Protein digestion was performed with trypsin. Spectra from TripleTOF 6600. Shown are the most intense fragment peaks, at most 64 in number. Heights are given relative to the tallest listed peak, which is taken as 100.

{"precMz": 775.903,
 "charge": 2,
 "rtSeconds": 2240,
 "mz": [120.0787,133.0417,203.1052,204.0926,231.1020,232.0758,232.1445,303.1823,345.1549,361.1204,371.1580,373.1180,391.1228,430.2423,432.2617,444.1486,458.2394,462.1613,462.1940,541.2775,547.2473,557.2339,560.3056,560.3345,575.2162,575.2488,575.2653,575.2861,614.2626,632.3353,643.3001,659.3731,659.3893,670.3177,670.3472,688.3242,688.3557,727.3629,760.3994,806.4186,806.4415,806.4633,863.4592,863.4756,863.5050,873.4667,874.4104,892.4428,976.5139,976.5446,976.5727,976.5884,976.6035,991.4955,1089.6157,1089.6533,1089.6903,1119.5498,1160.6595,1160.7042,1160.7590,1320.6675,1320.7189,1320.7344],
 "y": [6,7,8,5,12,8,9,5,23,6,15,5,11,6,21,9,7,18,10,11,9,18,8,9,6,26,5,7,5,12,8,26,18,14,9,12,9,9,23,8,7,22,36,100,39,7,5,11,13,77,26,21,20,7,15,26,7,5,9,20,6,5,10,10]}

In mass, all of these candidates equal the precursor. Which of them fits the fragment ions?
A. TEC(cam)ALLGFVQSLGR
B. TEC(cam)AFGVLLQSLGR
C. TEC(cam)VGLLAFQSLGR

The answer is A, TEC(cam)ALLGFVQSLGR.

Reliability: near certain, 99%
Assignments:
ion	m/z
immonium F	120.08
immonium C(cam)	133.04
a2	203.11
b2	231.10
int(C(cam)A)	232.08
y2	232.14
int(C(cam)AL)	345.15
int(EC(cam)A)	361.12
b3-H2O	373.12
b3	391.12
y4	432.26
b4-H2O	444.15
int(C(cam)ALL)	458.24
b4	462.16
a5	547.25
b5-H2O	557.23
y5	560.31
b5	575.25
y6	659.39
b6-H2O	670.32
b6	688.32
b7-H2O	727.36
y7	806.44
y8	863.48
b8-H2O	874.41
b8	892.44
y9	976.54
b9	991.50
y10	1089.65
b10	1119.55
y11	1160.66
y12	1320.72